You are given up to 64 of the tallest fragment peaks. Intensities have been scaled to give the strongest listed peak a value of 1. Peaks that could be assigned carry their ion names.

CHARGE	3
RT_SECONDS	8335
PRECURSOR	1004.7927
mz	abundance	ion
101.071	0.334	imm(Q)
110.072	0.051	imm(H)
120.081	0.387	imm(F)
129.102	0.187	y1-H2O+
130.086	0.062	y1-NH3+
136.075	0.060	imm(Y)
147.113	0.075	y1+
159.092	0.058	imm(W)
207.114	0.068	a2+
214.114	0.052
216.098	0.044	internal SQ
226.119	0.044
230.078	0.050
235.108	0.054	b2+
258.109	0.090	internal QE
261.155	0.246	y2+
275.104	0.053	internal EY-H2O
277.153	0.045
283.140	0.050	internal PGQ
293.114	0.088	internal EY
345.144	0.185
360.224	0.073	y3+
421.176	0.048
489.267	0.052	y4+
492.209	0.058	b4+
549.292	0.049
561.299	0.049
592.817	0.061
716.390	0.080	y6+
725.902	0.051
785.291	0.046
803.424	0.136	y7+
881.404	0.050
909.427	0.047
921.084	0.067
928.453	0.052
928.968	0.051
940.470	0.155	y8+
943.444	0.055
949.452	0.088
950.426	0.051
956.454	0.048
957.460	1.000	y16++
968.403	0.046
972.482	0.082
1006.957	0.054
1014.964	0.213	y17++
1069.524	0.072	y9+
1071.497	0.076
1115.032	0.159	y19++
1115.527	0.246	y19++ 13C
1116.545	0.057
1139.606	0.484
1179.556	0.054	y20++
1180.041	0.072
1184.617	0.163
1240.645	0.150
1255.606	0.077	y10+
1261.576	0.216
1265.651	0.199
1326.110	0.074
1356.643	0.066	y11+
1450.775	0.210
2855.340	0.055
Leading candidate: FSQEYESIDPGQQFTWEHSNLEVNK
P(correct): 0.99
Mods: none | Theoretical neutral mass: 3011.3573 Da | Mass error: -0.4 ppm | Intensity explained: 58% | From protein: Receptor-type tyrosine-protein phosphatase delta (PTPRD, P23468) | Position in protein: 1357-1381 | Protein's organism: Homo sapiens | Precursor neutral mass: 3011.356 Da | Order taken from the database: F1-S2, Q3-E4, S7-I8, P10-F14, N20-L21

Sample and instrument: The origin of the sample is Homo sapiens. Sample conditions: method: Q Exactive, LC-MS/MS. Protein cleavage by trypsin. Tandem mass spectra were obtained by HCD.